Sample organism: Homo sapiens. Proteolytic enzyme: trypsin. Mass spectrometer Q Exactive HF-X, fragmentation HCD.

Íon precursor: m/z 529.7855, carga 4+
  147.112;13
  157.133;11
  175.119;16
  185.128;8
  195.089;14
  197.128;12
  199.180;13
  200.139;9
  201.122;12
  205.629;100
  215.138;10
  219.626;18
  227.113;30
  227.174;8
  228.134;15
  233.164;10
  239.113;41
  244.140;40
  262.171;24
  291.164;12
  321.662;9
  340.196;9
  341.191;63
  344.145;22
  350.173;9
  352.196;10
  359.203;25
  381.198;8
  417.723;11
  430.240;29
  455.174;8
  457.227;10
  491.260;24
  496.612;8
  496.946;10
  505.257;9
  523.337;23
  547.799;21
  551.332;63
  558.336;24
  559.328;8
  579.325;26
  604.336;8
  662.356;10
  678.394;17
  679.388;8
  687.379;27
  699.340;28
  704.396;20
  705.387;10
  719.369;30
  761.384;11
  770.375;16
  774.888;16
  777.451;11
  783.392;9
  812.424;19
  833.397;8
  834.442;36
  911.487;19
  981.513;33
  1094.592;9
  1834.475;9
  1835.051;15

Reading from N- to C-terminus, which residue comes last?
R (arginine).

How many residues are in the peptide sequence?
18 residues in total.

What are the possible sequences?
SRPPLQDDLLFFEKAPSR, 0.99

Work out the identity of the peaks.
175.119 [y1] | 199.180 [internal LL-CO] | 200.139 [internal KA] | 219.626 [b4 2+] | 227.113 [b2-NH3] | 227.174 [internal LL] | 244.140 [b2] | 340.196 [b6 2+] | 341.191 [b3] | 344.145 [internal DDL] | 359.203 [y3] | 417.723 [y7 2+] | 430.240 [y4] | 457.227 [internal DDLL] | 491.260 [y8 2+] | 523.337 [a5] | 547.799 [y9 2+] | 551.332 [b5] | 558.336 [y5] | 604.336 [y10 2+] | 662.356 [b6-NH3] | 679.388 [b6] | 687.379 [y6] | 719.369 [y12 2+] | 774.888 [y13-NH3 2+] | 783.392 [y13 2+] | 834.442 [y7] | 981.513 [y8] | 1094.592 [y9]